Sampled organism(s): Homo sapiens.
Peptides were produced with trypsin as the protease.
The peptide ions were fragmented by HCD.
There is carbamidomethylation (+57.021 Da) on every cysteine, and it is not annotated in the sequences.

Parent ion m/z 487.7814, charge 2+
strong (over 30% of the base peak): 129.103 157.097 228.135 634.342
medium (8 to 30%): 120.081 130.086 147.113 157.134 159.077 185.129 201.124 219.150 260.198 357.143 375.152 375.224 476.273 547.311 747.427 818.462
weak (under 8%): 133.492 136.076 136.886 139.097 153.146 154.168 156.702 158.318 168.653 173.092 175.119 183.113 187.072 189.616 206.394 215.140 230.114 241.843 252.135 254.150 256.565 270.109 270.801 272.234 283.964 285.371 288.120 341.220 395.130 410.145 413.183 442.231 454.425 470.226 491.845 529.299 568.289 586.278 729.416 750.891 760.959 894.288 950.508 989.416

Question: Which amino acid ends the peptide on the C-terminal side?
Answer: Lysine [K].

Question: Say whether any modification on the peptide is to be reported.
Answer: Yes, the peptide bears carbamylation on the N-terminus.

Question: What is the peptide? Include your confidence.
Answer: (carb)-IALSATDLK, near certain, 99%

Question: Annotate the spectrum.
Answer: 129.103 (a1), 130.086 (y1-NH3), 147.113 (y1), 157.097 (b1), 157.134 (internal AL-CO), 159.077 (internal SA), 173.092 (internal AT), 183.113 (internal LS-H2O), 185.129 (internal AL), 201.124 (internal LS), 228.135 (b2), 260.198 (y2), 270.109 (internal ATD-H2O), 288.120 (internal ATD), 341.220 (b3), 375.152 (internal SATD), 375.224 (y3), 476.273 (y4), 529.299 (y5-H2O), 547.311 (y5), 634.342 (y6), 729.416 (y7-H2O), 747.427 (y7), 818.462 (y8)

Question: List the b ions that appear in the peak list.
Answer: b1, b2 and b3.

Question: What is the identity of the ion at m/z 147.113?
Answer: m/z 147.113 is y1: the last residue (K), charge 1+.

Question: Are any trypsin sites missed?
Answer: There are none.

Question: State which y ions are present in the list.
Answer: y1, y2, y3, y4, y5, y6, y7 and y8.